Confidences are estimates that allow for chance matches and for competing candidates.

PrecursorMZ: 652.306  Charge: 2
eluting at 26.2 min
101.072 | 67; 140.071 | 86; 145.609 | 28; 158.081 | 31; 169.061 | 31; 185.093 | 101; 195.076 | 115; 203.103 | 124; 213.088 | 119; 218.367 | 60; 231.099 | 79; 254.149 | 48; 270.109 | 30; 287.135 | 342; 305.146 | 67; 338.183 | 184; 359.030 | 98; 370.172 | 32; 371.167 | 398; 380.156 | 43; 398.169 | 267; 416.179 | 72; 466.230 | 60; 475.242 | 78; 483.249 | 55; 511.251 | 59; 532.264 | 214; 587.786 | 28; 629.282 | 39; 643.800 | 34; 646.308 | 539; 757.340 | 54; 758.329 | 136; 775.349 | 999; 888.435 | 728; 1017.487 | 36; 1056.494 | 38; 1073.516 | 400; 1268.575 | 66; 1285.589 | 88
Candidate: ETGQIENGHRY
Certainty: 0.99
Runners-up: -
Modifications: none
Theoretical neutral mass: 1302.5953 Da
Neutral mass: 1302.597 Da
Fragment matches:
| m/z | ion |
|---|---|
| 338.183 | y2 |
| 475.242 | y3 |
| 532.264 | y4 |
| 646.308 | y5 |
| 775.349 | y6 |
| 888.435 | y7 |
| 1073.516 | y9 |
| 587.786 | y10++ |
| 231.099 | b2 |
| 416.179 | b4 |
| 629.282 | y5-NH3 |
| 757.340 | y6-H2O |
| 758.329 | y6-NH3 |
| 1056.494 | y9-NH3 |
| 213.088 | b2-H2O |
| 270.109 | b3-H2O |
| 398.169 | b4-H2O |
| 511.251 | b5-H2O |
| 203.103 | a2 |
| 643.800 | precursor-NH3++ |
| 287.135 | TGQ internal |
| 101.072 | immonium Q |

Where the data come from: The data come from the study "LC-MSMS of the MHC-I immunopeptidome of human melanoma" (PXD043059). The sample derives from Homo sapiens. The sample: extract: MHC class I immunoprecipitated peptides. Enzyme: none (no digestion step). The instrument used was orbitrap.